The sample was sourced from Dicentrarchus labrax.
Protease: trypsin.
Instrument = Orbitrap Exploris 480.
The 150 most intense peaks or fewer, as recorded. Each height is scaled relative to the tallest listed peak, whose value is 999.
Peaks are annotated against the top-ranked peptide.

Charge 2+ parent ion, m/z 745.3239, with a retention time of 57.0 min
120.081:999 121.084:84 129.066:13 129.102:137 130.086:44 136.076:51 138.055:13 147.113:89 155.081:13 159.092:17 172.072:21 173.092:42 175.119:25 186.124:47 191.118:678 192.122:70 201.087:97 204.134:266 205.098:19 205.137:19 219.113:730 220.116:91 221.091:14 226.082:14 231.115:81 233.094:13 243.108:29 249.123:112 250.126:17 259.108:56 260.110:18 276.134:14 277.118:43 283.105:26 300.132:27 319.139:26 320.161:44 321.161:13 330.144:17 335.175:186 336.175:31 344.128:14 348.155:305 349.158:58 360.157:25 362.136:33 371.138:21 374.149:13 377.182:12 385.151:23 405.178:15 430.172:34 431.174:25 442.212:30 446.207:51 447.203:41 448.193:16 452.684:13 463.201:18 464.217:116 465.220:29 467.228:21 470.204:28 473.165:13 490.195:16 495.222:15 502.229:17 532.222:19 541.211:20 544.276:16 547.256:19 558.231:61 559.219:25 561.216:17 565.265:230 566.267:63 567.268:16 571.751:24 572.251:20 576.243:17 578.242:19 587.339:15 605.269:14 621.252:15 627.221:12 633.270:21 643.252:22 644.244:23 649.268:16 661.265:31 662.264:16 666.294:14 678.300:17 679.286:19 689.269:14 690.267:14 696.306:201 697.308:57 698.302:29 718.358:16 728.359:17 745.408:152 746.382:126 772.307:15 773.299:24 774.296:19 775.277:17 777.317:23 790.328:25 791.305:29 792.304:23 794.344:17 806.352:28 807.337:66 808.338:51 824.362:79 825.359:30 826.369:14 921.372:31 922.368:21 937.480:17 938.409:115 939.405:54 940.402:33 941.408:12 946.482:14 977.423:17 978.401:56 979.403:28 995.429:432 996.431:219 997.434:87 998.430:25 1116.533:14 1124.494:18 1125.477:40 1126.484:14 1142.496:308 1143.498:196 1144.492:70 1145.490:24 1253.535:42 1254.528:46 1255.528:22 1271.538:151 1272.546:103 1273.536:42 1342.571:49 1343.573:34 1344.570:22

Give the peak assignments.
147.11 y1; 204.13 y2; 335.18 y3; 464.22 y4; 565.27 y5; 696.31 y6; 824.36 y7; 938.41 y8; 995.43 y9; 1142.50 y10; 571.75 y10(2+); 1271.54 y11; 1342.57 y12; 219.11 b2; 348.16 b3; 495.22 b4; 666.29 b6; 794.34 b7; 129.10 y1-H2O; 130.09 y1-NH3; 186.12 y2-H2O; 446.21 y4-H2O; 547.26 y5-H2O; 678.30 y6-H2O; 679.29 y6-NH3; 806.35 y7-H2O; 807.34 y7-NH3; 921.37 y8-NH3; 977.42 y9-H2O; 978.40 y9-NH3; 1124.49 y10-H2O; 1125.48 y10-NH3; 1253.54 y11-H2O; 330.14 b3-H2O; 777.32 b7-NH3; 191.12 a2; 320.16 a3; 467.23 a4; 172.07 internal GN; 173.09 internal AE-CO; 201.09 internal AE; 205.10 internal FG; 233.09 internal MT; 243.11 internal NQ; 249.12 internal EF-CO; 259.11 internal EF-H2O; 277.12 internal EF; 300.13 internal GNQ; 319.14 internal FGN; 344.13 internal MTE-H2O; 362.14 internal MTE; 374.15 internal NQM; 405.18 internal AEFG; 490.20 internal QMTE; 120.08 F immonium; 121.08 F immonium+i; 192.12 a2+i; 205.14 y2+i; 220.12 b2+i; 250.13 internal EF-CO+i; 260.11 internal EF-H2O+i; 336.18 y3+i; 349.16 b3+i; 465.22 y4+i; 566.27 y5+i; 567.27 y5+2i; 572.25 y10(2+)+i; 697.31 y6+i; 808.34 y7-NH3+i; 825.36 y7+i; 826.37 y7+2i; 922.37 y8-NH3+i; 939.41 y8+i; 940.40 y8+2i; 941.41 y8+3i; 979.40 y9-NH3+i; 996.43 y9+i; 997.43 y9+2i; 998.43 y9+3i; 1126.48 y10-NH3+i; 1143.50 y10+i; 1144.49 y10+2i; 1145.49 y10+3i; 1254.53 y11-H2O+i; 1255.53 y11-H2O+2i; 1272.55 y11+i; 1343.57 y12+i; 1344.57 y12+2i

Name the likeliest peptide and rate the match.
{"FAEFGNQMTEMGK": "99%"}

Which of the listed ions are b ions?
b2, b3, b4, b6 and b7.

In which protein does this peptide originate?
Apolipoprotein C-I (apoc1, A0A8P4K6A5), residues 29 to 41.

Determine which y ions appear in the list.
y1, y2, y3, y4, y5, y6, y7, y8, y9, y10, y11 and y12.